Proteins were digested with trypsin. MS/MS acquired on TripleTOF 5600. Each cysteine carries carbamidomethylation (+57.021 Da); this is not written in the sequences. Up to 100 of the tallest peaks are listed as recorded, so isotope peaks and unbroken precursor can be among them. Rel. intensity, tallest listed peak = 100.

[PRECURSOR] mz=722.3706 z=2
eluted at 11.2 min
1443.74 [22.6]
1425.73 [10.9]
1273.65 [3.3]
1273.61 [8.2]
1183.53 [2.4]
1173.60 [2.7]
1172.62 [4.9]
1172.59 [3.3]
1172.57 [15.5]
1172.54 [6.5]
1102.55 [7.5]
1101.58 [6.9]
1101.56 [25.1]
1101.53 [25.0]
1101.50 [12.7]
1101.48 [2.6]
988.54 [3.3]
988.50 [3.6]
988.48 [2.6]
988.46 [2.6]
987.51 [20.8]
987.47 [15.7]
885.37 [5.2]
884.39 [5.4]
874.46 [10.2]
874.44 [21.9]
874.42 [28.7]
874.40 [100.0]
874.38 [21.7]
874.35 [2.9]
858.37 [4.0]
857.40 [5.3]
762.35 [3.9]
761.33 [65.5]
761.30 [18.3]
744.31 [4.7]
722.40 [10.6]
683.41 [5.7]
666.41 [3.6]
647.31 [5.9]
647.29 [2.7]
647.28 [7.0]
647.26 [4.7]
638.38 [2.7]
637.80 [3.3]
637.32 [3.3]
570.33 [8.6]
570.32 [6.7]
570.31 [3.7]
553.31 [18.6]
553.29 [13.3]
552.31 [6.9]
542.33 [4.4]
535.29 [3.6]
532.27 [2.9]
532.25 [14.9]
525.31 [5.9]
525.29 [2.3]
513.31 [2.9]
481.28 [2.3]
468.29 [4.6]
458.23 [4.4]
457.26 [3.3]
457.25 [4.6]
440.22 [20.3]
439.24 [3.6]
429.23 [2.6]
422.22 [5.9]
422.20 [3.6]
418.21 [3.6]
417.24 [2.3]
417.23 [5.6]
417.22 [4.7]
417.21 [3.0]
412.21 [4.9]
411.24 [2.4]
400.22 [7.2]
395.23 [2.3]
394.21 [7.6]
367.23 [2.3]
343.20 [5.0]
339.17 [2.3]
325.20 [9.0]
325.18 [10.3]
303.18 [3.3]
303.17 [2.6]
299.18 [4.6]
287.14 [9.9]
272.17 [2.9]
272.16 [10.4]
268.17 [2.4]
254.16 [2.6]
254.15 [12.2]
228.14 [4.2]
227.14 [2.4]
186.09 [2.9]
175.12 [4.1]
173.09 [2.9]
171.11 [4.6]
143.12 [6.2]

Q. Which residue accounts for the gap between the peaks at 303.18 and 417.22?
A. Subtraction gives 114.04, which matches the residue mass of asparagine (N) (114.04).

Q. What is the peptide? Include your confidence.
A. GITANIINDDNGAR
Reliability: very strong
Alternatives: n/a

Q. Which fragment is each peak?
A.
143.12,a2
171.11,b2
173.09,internal-TA
175.12,y1
186.09,internal-AN
228.14,internal-NI
254.15,b3-H2O
272.16,b3
287.14,internal-TAN
303.18,y3
325.18,b4-H2O
343.20,b4
400.22,internal-ITAN
417.22,y4
439.24,b5-H2O
440.22,b5-NH3
457.25,b5
532.25,y5
542.33,a6
552.31,b6-H2O
553.29,b6-NH3
570.32,b6
637.32,y12++
647.28,y6
683.41,b7
761.33,y7
874.40,y8
987.47,y9
1101.53,y10
1172.57,y11
1273.61,y12

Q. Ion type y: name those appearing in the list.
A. y1, y3, y4, y5, y6, y7, y8, y9, y10, y11 and y12.